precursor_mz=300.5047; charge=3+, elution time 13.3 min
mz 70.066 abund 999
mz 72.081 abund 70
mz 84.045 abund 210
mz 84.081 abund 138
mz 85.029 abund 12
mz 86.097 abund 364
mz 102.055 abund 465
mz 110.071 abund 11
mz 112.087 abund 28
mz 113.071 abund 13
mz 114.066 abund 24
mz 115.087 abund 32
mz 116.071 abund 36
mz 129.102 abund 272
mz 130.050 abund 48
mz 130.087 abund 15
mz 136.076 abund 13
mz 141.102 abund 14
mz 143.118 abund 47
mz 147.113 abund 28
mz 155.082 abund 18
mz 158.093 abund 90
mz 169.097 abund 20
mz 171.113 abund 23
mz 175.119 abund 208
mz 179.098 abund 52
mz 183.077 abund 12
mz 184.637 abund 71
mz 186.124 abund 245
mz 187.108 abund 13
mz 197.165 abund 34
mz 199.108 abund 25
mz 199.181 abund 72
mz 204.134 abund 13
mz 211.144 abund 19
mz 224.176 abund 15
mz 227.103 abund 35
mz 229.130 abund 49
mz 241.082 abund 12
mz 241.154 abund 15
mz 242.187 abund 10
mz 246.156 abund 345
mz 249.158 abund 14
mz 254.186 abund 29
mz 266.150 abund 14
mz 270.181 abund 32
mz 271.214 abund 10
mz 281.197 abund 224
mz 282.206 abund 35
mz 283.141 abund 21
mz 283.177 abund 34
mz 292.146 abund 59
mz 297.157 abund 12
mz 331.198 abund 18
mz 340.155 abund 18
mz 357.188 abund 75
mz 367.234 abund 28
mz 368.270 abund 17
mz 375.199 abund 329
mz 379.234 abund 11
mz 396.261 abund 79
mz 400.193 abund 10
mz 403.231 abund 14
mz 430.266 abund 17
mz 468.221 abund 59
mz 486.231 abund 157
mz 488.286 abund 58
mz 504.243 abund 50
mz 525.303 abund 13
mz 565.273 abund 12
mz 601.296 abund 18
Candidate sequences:
  GKLPEEAR (prob. 0.99)
Monoisotopic mass: 898.4872 Da
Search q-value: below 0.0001
Measured neutral mass: 898.492 Da
Order not fixed by the main ion series: G1-K2
Peak annotations: imm(P) 70.07, imm(E) 102.06, imm(L/I) 86.10, y2 246.16, y3 375.20, b2 186.12, b3-H2O 281.20, imm(E-H2O) 84.05, y1 175.12, y4-H2O 486.23, imm(K-NH3) 84.08, y1-NH3 158.09, b4 396.26, y3-H2O 357.19, y5-H2O++ 292.15, y3-H2O++ 179.10, y4 504.24, y2-NH3 229.13, PE internal 227.10, imm(R-NH3) 112.09, PE-CO internal 199.11, b2-NH3 169.10, LP internal 211.14, y5 601.30, b3-H2O++ 141.10, b5 525.30, b4-NH3 379.23, a3 271.21, KL internal 242.19

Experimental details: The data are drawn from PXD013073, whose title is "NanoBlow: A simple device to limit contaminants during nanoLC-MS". Origin (species): Mus musculus. The sample: material: brain tryptic digest; dose: 100 ng peptide injected. Proteins were proteolysed with trypsin. The spectra come from Q Exactive, and fragmentation was by HCD.